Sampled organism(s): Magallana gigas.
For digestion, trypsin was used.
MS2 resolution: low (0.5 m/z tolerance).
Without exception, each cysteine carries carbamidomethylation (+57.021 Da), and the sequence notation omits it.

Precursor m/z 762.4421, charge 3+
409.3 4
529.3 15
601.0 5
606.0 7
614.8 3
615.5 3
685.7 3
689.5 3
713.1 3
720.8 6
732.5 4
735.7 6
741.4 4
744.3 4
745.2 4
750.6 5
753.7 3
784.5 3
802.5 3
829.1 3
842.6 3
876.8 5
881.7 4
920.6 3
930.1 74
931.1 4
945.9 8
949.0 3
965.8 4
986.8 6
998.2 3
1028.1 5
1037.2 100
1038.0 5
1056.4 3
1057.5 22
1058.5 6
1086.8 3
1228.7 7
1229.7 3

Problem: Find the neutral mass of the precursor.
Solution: 2284.304 Da = 3 × (m/z − 1.00728).

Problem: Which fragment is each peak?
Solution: 529.3 -> y9²⁺; 720.8 -> b13²⁺; 732.5 -> y6; 930.1 -> y16²⁺; 949.0 -> b17²⁺; 986.8 -> y17²⁺; 1037.2 -> y18²⁺; 1057.5 -> y9; 1058.5 -> y9+i; 1086.8 -> y19²⁺; 1228.7 -> b11; 1229.7 -> b11+i

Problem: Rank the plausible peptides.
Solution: LVTLPDILHLLPDLETLDVR, 0.99